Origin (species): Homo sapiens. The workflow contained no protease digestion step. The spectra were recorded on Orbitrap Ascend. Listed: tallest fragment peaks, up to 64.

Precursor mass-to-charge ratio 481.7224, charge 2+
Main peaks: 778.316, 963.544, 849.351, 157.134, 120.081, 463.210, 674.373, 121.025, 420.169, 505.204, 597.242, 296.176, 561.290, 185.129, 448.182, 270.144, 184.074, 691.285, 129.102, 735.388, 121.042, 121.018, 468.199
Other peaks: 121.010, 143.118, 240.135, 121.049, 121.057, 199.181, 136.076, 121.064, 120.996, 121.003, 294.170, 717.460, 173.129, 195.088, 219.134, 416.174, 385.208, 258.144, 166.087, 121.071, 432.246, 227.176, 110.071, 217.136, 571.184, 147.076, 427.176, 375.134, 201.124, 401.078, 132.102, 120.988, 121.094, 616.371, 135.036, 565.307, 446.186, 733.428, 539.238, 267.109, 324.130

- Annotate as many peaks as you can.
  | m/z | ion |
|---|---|
| 448.182 | y3 |
| 505.204 | y4 |
| 691.285 | y5 |
| 778.316 | y6 |
| 849.351 | y7 |
| 185.129 | b2 |
| 416.174 | y7-H2O++ |
| 157.134 | a2 |
| 324.130 | GHE internal |
| 468.199 | SWGH internal |
| 110.071 | imm. H |
| 136.076 | imm. Y |

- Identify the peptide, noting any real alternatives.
  LASWGHEY (high)